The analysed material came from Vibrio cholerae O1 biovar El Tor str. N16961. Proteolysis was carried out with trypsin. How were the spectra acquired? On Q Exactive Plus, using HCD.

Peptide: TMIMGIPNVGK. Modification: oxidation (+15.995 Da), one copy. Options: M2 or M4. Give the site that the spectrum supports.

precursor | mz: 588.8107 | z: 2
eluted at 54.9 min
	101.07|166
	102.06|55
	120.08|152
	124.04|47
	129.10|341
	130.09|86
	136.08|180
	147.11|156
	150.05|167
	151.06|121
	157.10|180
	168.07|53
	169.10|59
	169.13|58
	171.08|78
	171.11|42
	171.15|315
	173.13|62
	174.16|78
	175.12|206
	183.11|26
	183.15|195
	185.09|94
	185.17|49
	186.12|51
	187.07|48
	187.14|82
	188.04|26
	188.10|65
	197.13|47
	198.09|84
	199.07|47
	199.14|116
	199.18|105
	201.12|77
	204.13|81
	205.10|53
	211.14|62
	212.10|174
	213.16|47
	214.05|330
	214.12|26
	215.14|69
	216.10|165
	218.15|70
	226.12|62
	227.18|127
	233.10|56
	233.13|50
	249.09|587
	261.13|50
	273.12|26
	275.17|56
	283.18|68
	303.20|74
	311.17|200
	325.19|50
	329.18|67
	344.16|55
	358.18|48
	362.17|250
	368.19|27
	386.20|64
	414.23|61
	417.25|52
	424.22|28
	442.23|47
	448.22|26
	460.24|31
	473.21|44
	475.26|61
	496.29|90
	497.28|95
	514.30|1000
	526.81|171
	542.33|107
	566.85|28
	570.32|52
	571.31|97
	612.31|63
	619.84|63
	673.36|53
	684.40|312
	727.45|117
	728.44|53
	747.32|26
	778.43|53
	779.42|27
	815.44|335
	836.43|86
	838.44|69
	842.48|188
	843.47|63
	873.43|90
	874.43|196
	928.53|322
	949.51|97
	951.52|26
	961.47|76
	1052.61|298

What is seen for b2 at 249.09, y8 at 815.44 and y9 at 928.53 fits M2 and does not fit M4. The location is M2: TM[Oxidation]IMGIPNVGK.

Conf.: 0.99
Marked peaks: y5 at 514.30, b2 at 249.09, y1-H2O at 129.10, y8 at 815.44, y9 at 928.53, y7 at 684.40, b3 at 362.17, internal PNV at 311.17, y1 at 147.11, y5-NH3 at 497.28, b2-CH4SO at 185.09, y1-NH3 at 130.09, y2 at 204.13, y3 at 303.20, b3-H2O at 344.16, y4 at 417.25, y2-H2O at 186.12, internal IPN at 325.19, internal PNVG at 368.19